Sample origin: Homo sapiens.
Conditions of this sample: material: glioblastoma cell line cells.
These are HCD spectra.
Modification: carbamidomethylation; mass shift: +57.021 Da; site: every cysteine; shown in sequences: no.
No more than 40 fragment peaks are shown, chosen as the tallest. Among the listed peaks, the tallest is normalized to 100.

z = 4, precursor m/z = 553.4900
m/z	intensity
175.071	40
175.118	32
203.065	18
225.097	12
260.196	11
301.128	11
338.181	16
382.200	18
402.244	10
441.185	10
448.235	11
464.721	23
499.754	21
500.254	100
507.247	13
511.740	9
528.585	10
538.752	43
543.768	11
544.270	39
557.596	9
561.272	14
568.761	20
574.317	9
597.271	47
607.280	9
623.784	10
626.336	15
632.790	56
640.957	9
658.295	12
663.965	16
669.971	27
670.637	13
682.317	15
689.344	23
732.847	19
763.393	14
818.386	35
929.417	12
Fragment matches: a_2 175.071 | y_1 175.118 | b_2 203.065 | SH internal 225.097 | HTV internal 338.181 | y_6^2+ 382.200 | y_3 402.244 | y_9^2+ 511.740 | y_11^2+ 568.761 | y_12^2+ 597.271 | y_18^3+ 607.280 | y_13-H2O^2+ 623.784 | y_5 626.336 | y_13^2+ 632.790 | y_19^3+ 640.957 | y_20^3+ 669.971 | y_14^2+ 682.317 | y_15^2+ 732.847 | y_6 763.393
Likeliest peptide: DSSTMSHTVAGGGSGDHSHQVR isolated at M+1 (confidence 0.90)
Chemical formula: C86H136N32O35S
Intensity explained: 47%
Source protein: Protein kinase C iota type (PRKCI, P41743)
Position in protein: 6-27
Measured neutral mass: 2209.931 Da (M+1 peak)
Residues whose order the peaks leave open: D1-S2, M5-H7, S14-D16, S18-H19, Q20-V21